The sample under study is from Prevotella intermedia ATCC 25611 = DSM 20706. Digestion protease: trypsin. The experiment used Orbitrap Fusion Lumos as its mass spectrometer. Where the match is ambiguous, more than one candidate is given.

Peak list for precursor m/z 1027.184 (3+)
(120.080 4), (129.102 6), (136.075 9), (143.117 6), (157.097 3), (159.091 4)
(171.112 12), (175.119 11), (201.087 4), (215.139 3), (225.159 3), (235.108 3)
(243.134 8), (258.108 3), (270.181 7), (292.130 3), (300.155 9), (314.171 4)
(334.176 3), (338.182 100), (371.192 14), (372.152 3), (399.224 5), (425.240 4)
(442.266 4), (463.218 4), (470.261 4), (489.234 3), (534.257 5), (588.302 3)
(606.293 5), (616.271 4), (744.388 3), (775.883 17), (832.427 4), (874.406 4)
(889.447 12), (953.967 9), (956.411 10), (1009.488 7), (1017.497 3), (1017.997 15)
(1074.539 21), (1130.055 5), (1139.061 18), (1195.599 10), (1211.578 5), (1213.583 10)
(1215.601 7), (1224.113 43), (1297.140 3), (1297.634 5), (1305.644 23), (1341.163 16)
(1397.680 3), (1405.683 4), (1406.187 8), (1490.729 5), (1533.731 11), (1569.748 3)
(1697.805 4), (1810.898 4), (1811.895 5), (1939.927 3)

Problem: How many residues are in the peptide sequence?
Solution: A total of 26 residues.

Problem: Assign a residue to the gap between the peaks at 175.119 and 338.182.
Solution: Gap: 163.063 | Match: tyrosine (Y) | Residue mass: 163.063

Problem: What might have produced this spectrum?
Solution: VGLEAYGLEIQENIPIEVRPNEYDYR
Conf.: 99%
Competing matches: none

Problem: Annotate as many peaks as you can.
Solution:
338.18,y2
1224.11,y20^2
1305.64,y21^2
1074.54,y17^2
1139.06,y18^2
775.88,y12^2
1341.16,y22^2
1018.00,y16^2
371.19,internal-EIQ
889.45,y14^2
171.11,internal-GL
175.12,y1
1533.73,y12-NH3
1195.60,y19^2
956.41,y7
300.16,internal-GLE
136.08,imm(Y)
953.97,y15^2
1406.19,y23^2+i
243.13,internal-LE
1215.60,y20-NH3^2
1009.49,y16-NH3^2
270.18,b3
143.12,internal-GL-CO
129.10,a2
1211.58,y9
1297.63,y21-NH3^2+i
606.29,y9^2
1490.73,y25^2
1130.06,y18-H2O^2
399.22,b4
442.27,a5
463.22,internal-YGLE
616.27,y4
470.26,b5
1405.68,y23^2
201.09,internal-EA
314.17,internal-LEA
832.43,y13^2
157.10,b2
215.14,internal-LE-CO
292.13,internal-AYG
258.11,internal-QE
372.15,internal-QEN
1297.14,y21-NH3^2
334.18,internal-YGL
235.11,internal-AY

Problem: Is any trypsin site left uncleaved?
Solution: No.

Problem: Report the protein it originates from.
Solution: Riboflavin biosynthesis protein RibBA (ribBA, A0A2A6EET6), residues 362 to 387.

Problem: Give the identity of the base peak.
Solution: m/z: 338.182 | Ion: y2 | Description: the last 2 residues (YR), charge 1+

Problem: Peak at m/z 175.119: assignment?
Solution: Ion y1 is the peak at m/z 175.119: the last residue (R), charge 1+.